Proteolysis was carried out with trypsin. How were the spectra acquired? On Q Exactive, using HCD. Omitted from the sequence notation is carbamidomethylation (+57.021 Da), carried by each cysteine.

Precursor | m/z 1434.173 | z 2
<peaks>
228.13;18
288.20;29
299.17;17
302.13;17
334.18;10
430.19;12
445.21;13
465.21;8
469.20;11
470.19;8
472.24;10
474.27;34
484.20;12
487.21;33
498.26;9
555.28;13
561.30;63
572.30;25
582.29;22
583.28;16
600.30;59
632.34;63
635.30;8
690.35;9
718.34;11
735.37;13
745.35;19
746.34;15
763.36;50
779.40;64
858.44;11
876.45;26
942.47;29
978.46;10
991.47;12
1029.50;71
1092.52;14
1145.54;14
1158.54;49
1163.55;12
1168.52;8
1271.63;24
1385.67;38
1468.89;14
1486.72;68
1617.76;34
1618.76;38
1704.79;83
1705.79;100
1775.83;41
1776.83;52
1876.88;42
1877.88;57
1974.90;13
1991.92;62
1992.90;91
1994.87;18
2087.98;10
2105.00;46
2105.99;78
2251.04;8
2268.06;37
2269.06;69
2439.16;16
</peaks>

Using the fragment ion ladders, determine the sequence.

Taking the precursor at m/z 1434.173 with its charge of 2+, we get a neutral mass of 2866.331 Da.

Stepping through the y ions from the C-terminus, beginning from water plus a proton (19.018):
y2 288.20: +269.18 = a gap, perhaps L/I + R
y ion 474.27: +186.07 = a gap, perhaps W, or A + D, or E + G
y ion 561.30: +87.03 = S
y ion 632.34: +71.04 = A
y ion 779.40: +147.06 = F
y ion 942.47: +163.07 = Y
y ion 1029.50: +87.03 = S
y ion 1158.54: +129.04 = E
y ion 1271.63: +113.09 = L/I
y ion 1385.67: +114.04 = N
y ion 1486.72: +101.05 = T
y ion 1617.76: +131.04 = M
y ion 1704.79: +87.03 = S
y ion 1775.83: +71.04 = A
y ion 1876.88: +101.05 = T
y ion 2105.00: +228.12 = a gap, perhaps D + L/I, or E + V
y ion 2268.06: +163.06 = Y
Final y -> MH+: 599.28 = a stretch that the mass alone does not identify

b series, read from the N-terminus, starting from a proton (1.007):
b ion 302.13: +301.12 = a gap, perhaps D + W
b ion 430.19: +128.06 = Q
b ion 487.21: +57.02 = G
b ion 600.30: +113.09 = L/I
b ion 763.36: +163.06 = Y
b ion 876.45: +113.09 = L/I
b ion 991.47: +115.02 = D
b ion 1092.52: +101.05 = T
b ion 1163.55: +71.03 = A

Result: [gap 301.12]QGLYLDTASMTNLESYFAS[gap 186.07][gap 269.18], incomplete where a mass is shown. L is written for L/I.

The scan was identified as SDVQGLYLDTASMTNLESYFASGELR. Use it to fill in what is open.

SDV accounts for the 301.12 gap (calc. 301.127).
GE accounts for the 186.07 gap (calc. 186.064).
LR accounts for the 269.18 gap (calc. 269.185).
Calculated mass 2866.333 Da; observed 2866.331 Da.

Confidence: 99%
Explained peaks: internal VQ = 228.13 | y2 = 288.20 | internal QGL = 299.17 | b3 = 302.13 | internal GLY = 334.18 | b4 = 430.19 | b5-H2O = 469.20 | b5-NH3 = 470.19 | y4 = 474.27 | b5 = 487.21 | y5 = 561.30 | a6 = 572.30 | b6-H2O = 582.29 | b6-NH3 = 583.28 | b6 = 600.30 | y6 = 632.34 | a7 = 735.37 | b7-H2O = 745.35 | b7 = 763.36 | y7 = 779.40 | b8-H2O = 858.44 | b8 = 876.45 | y8 = 942.47 | b9 = 991.47 | y9 = 1029.50 | b10 = 1092.52 | b11-H2O = 1145.54 | y10 = 1158.54 | b11 = 1163.55 | y11 = 1271.63 | y12 = 1385.67 | y13 = 1486.72 | y14 = 1617.76 | y14 isotope = 1618.76 | y15 = 1704.79 | y15 isotope = 1705.79 | y16 = 1775.83 | y16 isotope = 1776.83 | y17 = 1876.88 | y17 isotope = 1877.88 | y19 = 2105.00 | y20 = 2268.06 | y20 isotope = 2269.06